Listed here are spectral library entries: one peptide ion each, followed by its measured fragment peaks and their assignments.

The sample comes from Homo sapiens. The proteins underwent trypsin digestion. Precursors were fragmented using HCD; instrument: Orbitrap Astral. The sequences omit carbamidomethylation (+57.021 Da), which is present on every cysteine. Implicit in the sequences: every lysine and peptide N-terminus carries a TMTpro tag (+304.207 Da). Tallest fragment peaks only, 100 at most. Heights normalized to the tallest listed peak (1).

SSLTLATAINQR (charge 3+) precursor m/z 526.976
mz:110.0706 abundance:0.121
mz:112.0869 abundance:0.109 assignment:imm R-NH3
mz:120.0805 abundance:0.794
mz:136.0751 abundance:0.475
mz:159.0912 abundance:0.112
mz:175.1195 abundance:0.168 assignment:y1
mz:180.1115 abundance:0.119
mz:181.1045 abundance:0.132
mz:187.1454 abundance:0.150
mz:198.0858 abundance:0.114
mz:201.0682 abundance:0.130
mz:214.1352 abundance:0.125
mz:217.1332 abundance:0.113
mz:225.0869 abundance:0.146
mz:226.1177 abundance:0.329 assignment:internal ATA-H2O
mz:236.0643 abundance:0.136
mz:244.1283 abundance:0.121 assignment:internal ATA
mz:279.1512 abundance:0.170
mz:291.1682 abundance:0.137
mz:303.1536 abundance:0.151
mz:303.1796 abundance:0.122 assignment:y2
mz:311.5161 abundance:0.188
mz:323.2263 abundance:0.214
mz:329.1963 abundance:0.134
mz:349.5578 abundance:0.476
mz:361.2367 abundance:0.242
mz:372.6779 abundance:0.240
mz:378.1631 abundance:0.180
mz:380.7467 abundance:0.112
mz:382.5665 abundance:0.333
mz:383.1657 abundance:0.215
mz:388.1448 abundance:0.177
mz:392.2469 abundance:0.293 assignment:b1
mz:402.5352 abundance:0.397
mz:405.5162 abundance:0.161
mz:413.2778 abundance:0.203
mz:417.2179 abundance:0.313 assignment:y3
mz:449.7684 abundance:0.130
mz:451.3194 abundance:0.298
mz:453.2090 abundance:0.165
mz:460.2767 abundance:0.213
mz:476.5903 abundance:0.288
mz:479.2802 abundance:0.557 assignment:b2
mz:483.2694 abundance:0.302
mz:489.7937 abundance:0.124
mz:502.3065 abundance:0.120
mz:505.3270 abundance:0.161
mz:508.7629 abundance:0.224
mz:517.8032 abundance:0.161
mz:520.9717 abundance:0.398 assignment:precursor-H2O+++
mz:525.2755 abundance:0.139
mz:530.3046 abundance:0.892 assignment:y4
mz:548.3747 abundance:0.129
mz:549.3564 abundance:0.111
mz:564.3684 abundance:0.196 assignment:a3
mz:572.2979 abundance:0.163
mz:572.3762 abundance:0.221
mz:578.3940 abundance:0.165
mz:579.8080 abundance:0.188
mz:592.3644 abundance:0.870 assignment:b3
mz:593.9915 abundance:0.294
mz:597.3174 abundance:0.130
mz:601.2902 abundance:0.168
mz:610.3377 abundance:0.129
mz:614.8171 abundance:0.163
mz:622.7734 abundance:0.190
mz:623.3111 abundance:0.128
mz:630.7839 abundance:0.190
mz:634.8015 abundance:0.180
mz:646.8948 abundance:0.114
mz:647.4017 abundance:0.260
mz:653.8187 abundance:0.214
mz:672.8843 abundance:0.131
mz:674.4172 abundance:0.216
mz:675.4063 abundance:0.528 assignment:b4-H2O
mz:678.8190 abundance:0.217
mz:693.4116 abundance:1.000 assignment:b4
mz:702.3847 abundance:0.680 assignment:y6
mz:708.4598 abundance:0.114
mz:715.7427 abundance:0.377
mz:726.4028 abundance:0.160
mz:733.2804 abundance:0.132
mz:755.4175 abundance:0.387 assignment:y7-H2O
mz:756.4116 abundance:0.210 assignment:y7-NH3
mz:773.4203 abundance:0.543 assignment:y7
mz:788.4847 abundance:0.373 assignment:b5-H2O
mz:794.4106 abundance:0.138
mz:878.4801 abundance:0.147
mz:886.5244 abundance:0.163 assignment:y8
mz:889.5031 abundance:0.329
mz:921.0195 abundance:0.128
mz:960.9907 abundance:0.282
mz:964.1057 abundance:0.378
mz:987.5494 abundance:0.278 assignment:y9
mz:1008.4336 abundance:0.125
mz:1033.5107 abundance:0.225
mz:1051.5571 abundance:0.193
mz:1169.6847 abundance:0.119 assignment:y11-H2O
mz:1189.5195 abundance:0.133
mz:1278.6312 abundance:0.434
Posterior probability: 99%

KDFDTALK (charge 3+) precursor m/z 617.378
mz:110.0709 abundance:0.265
mz:120.0804 abundance:0.141 assignment:imm F
mz:147.1122 abundance:0.094
mz:173.0919 abundance:0.115
mz:173.1492 abundance:0.215
mz:176.1601 abundance:0.142
mz:229.1653 abundance:0.188
mz:230.1694 abundance:0.590
mz:232.1798 abundance:0.138
mz:233.1791 abundance:0.263
mz:291.1842 abundance:0.153
mz:294.1927 abundance:0.118
mz:305.2134 abundance:0.417 assignment:whole tag
mz:323.2227 abundance:0.219
mz:369.2624 abundance:0.133 assignment:b1++
mz:390.3016 abundance:0.103
mz:400.2563 abundance:0.118
mz:403.2662 abundance:0.116
mz:409.9073 abundance:0.122
mz:418.2959 abundance:0.151
mz:426.2717 abundance:0.210
mz:426.7754 abundance:0.584 assignment:b2++
mz:428.7112 abundance:0.160
mz:451.3212 abundance:1.000 assignment:y1
mz:486.3099 abundance:0.116
mz:497.9540 abundance:0.119
mz:546.3607 abundance:0.128
mz:549.3400 abundance:0.097
mz:557.8250 abundance:0.362 assignment:b4++
mz:564.4009 abundance:0.402 assignment:y2
mz:576.3775 abundance:0.226
mz:579.3680 abundance:0.102
mz:582.3682 abundance:0.156
mz:583.3961 abundance:0.119
mz:598.3712 abundance:0.142
mz:607.8460 abundance:0.230
mz:608.3799 abundance:0.094
mz:611.3690 abundance:0.162 assignment:precursor-H2O+++
mz:628.6801 abundance:0.111
mz:629.8659 abundance:0.320
mz:635.4366 abundance:0.284 assignment:y3
mz:643.3612 abundance:0.251
mz:643.8709 abundance:0.127 assignment:b6++
mz:685.9050 abundance:0.320
mz:693.4044 abundance:0.126
mz:700.4055 abundance:0.482 assignment:b7++
mz:729.9385 abundance:0.485
mz:732.9155 abundance:0.110
mz:735.4870 abundance:0.120
mz:736.0304 abundance:0.184
mz:736.3947 abundance:0.117
mz:736.4911 abundance:0.499 assignment:y4
mz:737.5159 abundance:0.122 assignment:b1
mz:770.7124 abundance:0.126
mz:785.4551 abundance:0.177
mz:810.4735 abundance:0.151
mz:817.7767 abundance:0.126
mz:824.4885 abundance:0.149
mz:829.9848 abundance:0.117
mz:836.4756 abundance:0.139
mz:839.4913 abundance:0.110
mz:844.5025 abundance:0.212
mz:844.9508 abundance:0.163
mz:844.9997 abundance:0.603
mz:845.4962 abundance:0.775
mz:846.9956 abundance:0.601
mz:851.5132 abundance:0.266 assignment:y5
mz:859.4940 abundance:0.119
mz:860.9707 abundance:0.112
mz:950.0093 abundance:0.103
mz:952.5128 abundance:0.110
mz:953.5129 abundance:0.137
mz:954.4962 abundance:0.145
mz:958.5131 abundance:0.194
mz:960.5136 abundance:0.104
mz:985.5908 abundance:0.110
mz:1029.9980 abundance:0.103
mz:1060.6044 abundance:0.170
mz:1078.6420 abundance:0.147
mz:1110.6122 abundance:0.100
mz:1113.6055 abundance:0.326 assignment:y7
mz:1129.6045 abundance:0.092
mz:1132.6006 abundance:0.134
mz:1215.6818 abundance:0.129 assignment:b5
mz:1240.6632 abundance:0.092
mz:1286.7196 abundance:0.093 assignment:b6
mz:1308.6964 abundance:0.122
mz:1466.8252 abundance:0.110
mz:1508.8710 abundance:0.093
mz:1509.8488 abundance:0.123
mz:1517.8539 abundance:0.107
mz:1525.8645 abundance:0.151
mz:1527.8511 abundance:0.608
mz:1529.8500 abundance:0.636
mz:1531.8488 abundance:0.168
mz:1533.8770 abundance:0.141
mz:1535.8887 abundance:0.191
mz:1537.8743 abundance:0.285
mz:1539.8904 abundance:0.498
mz:1541.8961 abundance:0.303
Posterior probability: 99%

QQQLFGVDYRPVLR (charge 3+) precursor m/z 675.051
mz:110.0714 abundance:0.097
mz:112.0869 abundance:0.095 assignment:imm R-NH3
mz:120.0805 abundance:0.525 assignment:imm F
mz:136.0754 abundance:0.243 assignment:imm Y
mz:175.1186 abundance:0.524 assignment:y1
mz:195.6247 abundance:0.165
mz:230.1698 abundance:0.108
mz:257.1235 abundance:0.170
mz:281.1706 abundance:0.306
mz:289.1809 abundance:0.172
mz:303.1440 abundance:0.143
mz:305.2137 abundance:0.409 assignment:whole tag
mz:313.1622 abundance:0.151
mz:345.1986 abundance:0.134
mz:357.1890 abundance:0.097
mz:371.1526 abundance:0.113
mz:388.2849 abundance:0.151
mz:395.5778 abundance:0.156
mz:402.2469 abundance:1.000 assignment:y6++
mz:415.2338 abundance:0.128
mz:415.6990 abundance:0.101
mz:433.2712 abundance:0.161 assignment:b1
mz:441.2277 abundance:0.152
mz:441.2533 abundance:0.099
mz:451.3210 abundance:0.115
mz:463.3014 abundance:0.165
mz:467.2993 abundance:0.102 assignment:y4-NH3
mz:472.7648 abundance:0.102
mz:484.3224 abundance:0.420 assignment:y4
mz:491.2948 abundance:0.483
mz:497.8041 abundance:0.142
mz:508.1807 abundance:0.124
mz:512.6033 abundance:0.162
mz:516.2939 abundance:0.143 assignment:internal YRPV
mz:543.2082 abundance:0.128
mz:551.6570 abundance:0.118
mz:561.3372 abundance:0.118
mz:564.8192 abundance:0.120
mz:576.3799 abundance:0.105
mz:589.8899 abundance:0.114
mz:601.3791 abundance:0.159
mz:604.3824 abundance:0.312
mz:621.3370 abundance:0.092
mz:632.9238 abundance:0.100
mz:647.3846 abundance:0.191
mz:647.4257 abundance:0.209
mz:647.6106 abundance:0.142
mz:666.3451 abundance:0.132
mz:667.8842 abundance:0.183 assignment:y11++
mz:668.6728 abundance:0.221
mz:669.7205 abundance:0.256
mz:689.3923 abundance:0.219 assignment:b3
mz:714.3919 abundance:0.158
mz:720.6888 abundance:0.251
mz:734.4407 abundance:0.193
mz:737.8351 abundance:0.180
mz:738.3534 abundance:0.099
mz:744.3990 abundance:0.092
mz:747.4478 abundance:0.286
mz:751.8527 abundance:0.106
mz:756.3943 abundance:0.128
mz:786.4659 abundance:0.210 assignment:y6-NH3
mz:786.9353 abundance:0.097 assignment:y13-H2O++
mz:801.9264 abundance:0.130
mz:803.4859 abundance:0.656 assignment:y6
mz:813.4531 abundance:0.139
mz:821.4252 abundance:0.115
mz:835.3860 abundance:0.172
mz:837.8753 abundance:0.104
mz:843.4927 abundance:0.090
mz:845.4011 abundance:0.099
mz:851.4468 abundance:0.124
mz:864.4099 abundance:0.093
mz:865.4656 abundance:0.116
mz:875.5110 abundance:0.098
mz:881.4824 abundance:0.162
mz:901.4962 abundance:0.331
mz:916.0095 abundance:0.090 assignment:b13-H2O++
mz:930.9266 abundance:0.094
mz:931.5013 abundance:0.501
mz:934.5148 abundance:0.185
mz:934.5654 abundance:0.102
mz:938.5478 abundance:0.164
mz:947.5065 abundance:0.158
mz:962.4178 abundance:0.135
mz:981.4960 abundance:0.133
mz:1047.5632 abundance:0.101
mz:1057.5784 abundance:0.451 assignment:y9-NH3
mz:1059.5197 abundance:0.140
mz:1061.5172 abundance:0.139
mz:1089.5094 abundance:0.139
mz:1203.6425 abundance:0.153
mz:1204.6453 abundance:0.263 assignment:y10-NH3
mz:1221.6693 abundance:0.122 assignment:y10
mz:1230.7291 abundance:0.102
mz:1274.7202 abundance:0.135
mz:1292.7257 abundance:0.089
mz:1317.7333 abundance:0.313 assignment:y11-NH3
mz:1332.7830 abundance:0.091
mz:1402.7832 abundance:0.219
Posterior probability: 99%

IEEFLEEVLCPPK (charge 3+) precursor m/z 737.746
mz:110.0702 abundance:0.043
mz:120.0809 abundance:0.248 assignment:imm F
mz:136.0615 abundance:0.048
mz:136.0755 abundance:0.064
mz:167.1181 abundance:0.054
mz:169.1323 abundance:0.046
mz:179.1718 abundance:0.054
mz:183.1135 abundance:0.039
mz:201.1216 abundance:0.051
mz:219.1747 abundance:0.035
mz:230.1699 abundance:0.079
mz:233.1495 abundance:0.114
mz:243.1335 abundance:0.042 assignment:internal LE
mz:259.0915 abundance:0.244 assignment:internal EE
mz:259.8211 abundance:0.037
mz:274.6906 abundance:0.083 assignment:y2++
mz:280.6912 abundance:0.035
mz:284.0871 abundance:0.040
mz:305.2151 abundance:0.080 assignment:whole tag
mz:319.2088 abundance:0.032
mz:323.2150 abundance:0.513 assignment:y3++
mz:326.1687 abundance:0.036
mz:340.7395 abundance:0.039
mz:373.2246 abundance:0.078
mz:377.2517 abundance:0.065
mz:390.2026 abundance:0.041 assignment:internal EFL
mz:399.2346 abundance:0.069
mz:412.2305 abundance:0.064
mz:418.2966 abundance:0.031 assignment:b1
mz:419.2504 abundance:0.033
mz:429.2339 abundance:0.124
mz:435.2011 abundance:0.058
mz:451.3197 abundance:0.360 assignment:y1
mz:461.3032 abundance:0.048
mz:467.2280 abundance:0.035
mz:468.2058 abundance:0.052
mz:468.7698 abundance:0.165
mz:476.1779 abundance:0.046
mz:483.1909 abundance:0.036
mz:515.0707 abundance:0.051
mz:516.2264 abundance:0.066
mz:519.4317 abundance:0.097
mz:532.7900 abundance:0.073
mz:547.3375 abundance:0.075 assignment:b2
mz:547.3726 abundance:0.031
mz:548.3724 abundance:0.349 assignment:y2
mz:557.3494 abundance:0.030
mz:564.4059 abundance:0.049
mz:590.3782 abundance:0.054
mz:592.7573 abundance:0.045
mz:599.3038 abundance:0.035
mz:603.8621 abundance:0.135
mz:604.4171 abundance:0.036
mz:612.3419 abundance:0.053
mz:624.8353 abundance:0.056
mz:626.2418 abundance:0.053
mz:642.3930 abundance:0.054
mz:645.4254 abundance:0.412 assignment:y3
mz:675.3787 abundance:0.045
mz:676.3820 abundance:0.460 assignment:b3
mz:678.4388 abundance:0.040
mz:685.1803 abundance:0.055
mz:720.4155 abundance:0.044
mz:746.3358 abundance:0.037
mz:749.3472 abundance:0.035
mz:757.3535 abundance:0.050
mz:762.3351 abundance:0.104
mz:767.4363 abundance:0.033
mz:778.3773 abundance:0.075
mz:781.0878 abundance:0.032
mz:803.4362 abundance:0.031
mz:804.4506 abundance:0.032
mz:805.4429 abundance:0.031 assignment:y4
mz:806.4540 abundance:0.058
mz:816.4125 abundance:0.090
mz:822.4614 abundance:0.081
mz:823.4521 abundance:1.000 assignment:b4
mz:824.4803 abundance:0.041
mz:831.4891 abundance:0.057
mz:833.4356 abundance:0.165
mz:844.2570 abundance:0.031
mz:866.3115 abundance:0.042
mz:872.5521 abundance:0.077
mz:895.4165 abundance:0.103
mz:918.5343 abundance:0.050 assignment:y5
mz:936.5352 abundance:0.333 assignment:b5
mz:968.7800 abundance:0.259
mz:981.5248 abundance:0.341
mz:986.9103 abundance:0.182
mz:993.1104 abundance:0.034
mz:1003.5626 abundance:0.047
mz:1003.5966 abundance:0.033
mz:1010.5891 abundance:0.035
mz:1017.9921 abundance:0.079
mz:1065.5923 abundance:0.220 assignment:b6
mz:1077.3376 abundance:0.284
mz:1100.3623 abundance:0.340
mz:1134.5876 abundance:0.044
mz:1134.6937 abundance:0.062
mz:1194.6281 abundance:0.379 assignment:b7
Posterior probability: 99%